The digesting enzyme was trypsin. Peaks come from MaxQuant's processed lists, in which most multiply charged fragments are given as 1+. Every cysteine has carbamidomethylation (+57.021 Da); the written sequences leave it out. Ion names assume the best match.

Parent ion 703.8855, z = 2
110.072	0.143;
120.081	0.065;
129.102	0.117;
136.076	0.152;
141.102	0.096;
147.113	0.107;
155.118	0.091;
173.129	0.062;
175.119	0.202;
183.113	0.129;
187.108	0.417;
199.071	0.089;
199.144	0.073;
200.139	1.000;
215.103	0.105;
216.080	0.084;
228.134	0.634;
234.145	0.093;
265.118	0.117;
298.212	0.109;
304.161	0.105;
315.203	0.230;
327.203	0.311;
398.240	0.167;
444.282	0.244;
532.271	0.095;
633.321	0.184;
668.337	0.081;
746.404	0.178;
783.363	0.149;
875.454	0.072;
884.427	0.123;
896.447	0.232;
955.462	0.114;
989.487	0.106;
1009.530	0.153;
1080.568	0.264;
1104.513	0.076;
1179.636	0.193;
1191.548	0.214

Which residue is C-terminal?
Lysine, written K.

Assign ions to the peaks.
147.113: y1; 315.203: y3; 668.337: y6; 783.363: y7; 896.447: y8; 1009.530: y9; 1080.568: y10; 1179.636: y11; 228.134: b2; 327.203: b3; 398.240: b4; 129.102: y1-H2O; 532.271: y10-NH3++; 200.139: a2; 298.212: int(AII); 110.072: Imm-H

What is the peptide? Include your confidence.
NIVAIIDESHPAK
Match confidence: secure
Alternative assignments: none found

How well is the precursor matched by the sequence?
The error is -0.1 ppm, given a calculated m/z of 703.8855.

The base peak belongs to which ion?
m/z 200.139 represents a2, namely the first 2 residues (NI), charge 1+, minus CO.